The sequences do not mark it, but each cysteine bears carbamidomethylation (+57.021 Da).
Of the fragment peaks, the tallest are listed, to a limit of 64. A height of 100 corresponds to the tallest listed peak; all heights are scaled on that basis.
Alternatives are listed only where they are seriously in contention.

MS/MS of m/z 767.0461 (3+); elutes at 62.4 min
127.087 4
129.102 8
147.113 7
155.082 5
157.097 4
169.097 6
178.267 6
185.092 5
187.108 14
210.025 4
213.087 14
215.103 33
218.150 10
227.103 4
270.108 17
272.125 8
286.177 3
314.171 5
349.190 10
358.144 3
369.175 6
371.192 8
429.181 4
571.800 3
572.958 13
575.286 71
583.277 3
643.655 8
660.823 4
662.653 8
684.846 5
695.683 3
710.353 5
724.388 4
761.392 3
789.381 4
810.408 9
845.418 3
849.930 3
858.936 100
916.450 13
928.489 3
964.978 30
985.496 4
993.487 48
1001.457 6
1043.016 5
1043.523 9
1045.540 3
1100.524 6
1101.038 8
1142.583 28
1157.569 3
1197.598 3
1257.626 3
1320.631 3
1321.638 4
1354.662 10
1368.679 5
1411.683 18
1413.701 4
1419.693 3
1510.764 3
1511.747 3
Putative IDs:
1. VDVGPDPSLVYRPDVDPEMAK (99%)
Modifications: none | Precursor mass error: -1.6 ppm | Bonds covered: 16 of 20 | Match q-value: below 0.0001 | Stretches of unproven order: S8-L9, P13-D14, V15-D16, P17-E18
Assigned peaks:
m/z 858.936: y15 2+
m/z 575.286: y5
m/z 993.487: y18 2+
m/z 215.103: b2
m/z 964.978: y17 2+
m/z 1142.583: b11
m/z 270.108: internal GPD
m/z 213.087: internal PD
m/z 187.108: a2
m/z 916.450: y16 2+
m/z 349.190: y3
m/z 218.150: y2
m/z 1043.523: y19 2+ isotope
m/z 810.408: y14 2+
m/z 129.102: y1-H2O
m/z 272.125: internal DVG
m/z 371.192: b4
m/z 147.113: y1
m/z 1100.524: y20 2+
m/z 1001.457: y9
m/z 369.175: internal DVGP
m/z 1043.016: y19 2+
m/z 185.092: internal PS
m/z 314.171: b3
m/z 155.082: internal GP
m/z 710.353: y12 2+
m/z 429.181: internal PEMA
m/z 789.381: y7
m/z 227.103: internal PE
m/z 127.087: internal GP-CO
m/z 1321.638: y11 isotope
m/z 660.823: y11 2+
m/z 157.097: internal VG
m/z 695.683: y19 3+
m/z 849.930: y15-H2O 2+
m/z 358.144: internal PEM
m/z 583.277: b6
m/z 1157.569: y10
m/z 286.177: a3
m/z 1510.764: b14
m/z 1320.631: y11
m/z 1419.693: y12

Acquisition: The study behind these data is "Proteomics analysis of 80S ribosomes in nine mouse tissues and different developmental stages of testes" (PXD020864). Organism: Mus musculus. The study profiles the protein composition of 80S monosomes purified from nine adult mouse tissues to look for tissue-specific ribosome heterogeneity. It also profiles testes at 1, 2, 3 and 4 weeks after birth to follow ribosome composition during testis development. The sample: material: kidney; time: adult; extract: 80S ribosome (monosome) proteins. Protease for the digest: trypsin. The measurements used Orbitrap Fusion Lumos as the mass spectrometer and HCD for fragmentation.